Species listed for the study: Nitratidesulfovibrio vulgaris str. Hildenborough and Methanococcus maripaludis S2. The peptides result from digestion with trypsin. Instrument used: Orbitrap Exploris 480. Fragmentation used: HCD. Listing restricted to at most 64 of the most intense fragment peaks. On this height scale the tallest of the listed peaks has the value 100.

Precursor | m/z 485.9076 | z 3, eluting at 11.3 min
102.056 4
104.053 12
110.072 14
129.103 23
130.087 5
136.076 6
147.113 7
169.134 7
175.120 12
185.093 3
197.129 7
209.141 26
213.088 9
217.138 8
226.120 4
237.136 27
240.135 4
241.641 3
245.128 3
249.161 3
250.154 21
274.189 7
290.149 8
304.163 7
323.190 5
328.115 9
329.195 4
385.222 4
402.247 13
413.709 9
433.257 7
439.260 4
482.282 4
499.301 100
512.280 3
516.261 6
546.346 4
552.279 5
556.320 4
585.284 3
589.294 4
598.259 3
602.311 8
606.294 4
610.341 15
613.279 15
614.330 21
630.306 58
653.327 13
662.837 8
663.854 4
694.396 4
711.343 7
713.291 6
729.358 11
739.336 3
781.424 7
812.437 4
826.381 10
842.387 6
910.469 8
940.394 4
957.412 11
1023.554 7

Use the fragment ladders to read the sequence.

With a charge of 3+, the precursor at m/z 485.9076 amounts to 1454.701 Da as a neutral molecule.

y ions read from the C-terminal end; the starting point is water plus a proton (19.018):
y1 175.120: +156.102 = R
y2 274.189: +99.069 = V
y3 402.247: +128.058 = Q
y4 499.301: +97.054 = P
y5 614.330: +115.029 = D
y6 729.358: +115.028 = D
Delta mass, final y ion to intact peptide (MH+): 726.35 = a gap that this step does not resolve

The b ions, taken from the N-terminus, build up from a proton (1.007):
b? 516.261: +515.254 = a gap that this step does not resolve
b? 630.306: +114.045 = N
b? 842.387: +212.081 = possibly D + P (order not shown)
b? 957.412: +115.025 = D

Given the precursor mass, the b ion at 630.306 and the y ion at 729.358 break bonds that are 97.05 apart: P

Result: [515.254]NPDDPQVR, incomplete where a mass is shown.

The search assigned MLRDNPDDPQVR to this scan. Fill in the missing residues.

- MLRD: calculated 515.253, observed 515.254
The peptide's calculated mass is 1454.694 Da.

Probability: 99%
Matched peaks: imm. M = 104.053 | y1 = 175.120 | PD-CO internal = 185.093 | PD internal = 213.088 | a2 = 217.138 | PQ internal = 226.120 | y4-NH3++ = 241.641 | y4++ = 250.154 | y2 = 274.189 | PDD internal = 328.115 | y3-NH3 = 385.222 | y3 = 402.247 | y7++ = 413.709 | y4 = 499.301 | b4 = 516.261 | a5 = 602.311 | y10++ = 606.294 | b5-NH3 = 613.279 | y5 = 614.330 | b5 = 630.306 | y11++ = 662.837 | y6-H2O = 711.343 | y6 = 729.358 | b7 = 842.387 | b8-NH3 = 940.394 | b8 = 957.412
Further peaks fit a co-eluting peptide: HVPVIEKTANGYK, 3+, precursor 485.94. Ions: y1 = 147.113 | b2 = 237.136 | b4 = 433.257 | b5 = 546.346 | y5 = 552.279 | y6 = 653.327 | y7 = 781.424 | y8 = 910.469 | y9 = 1023.554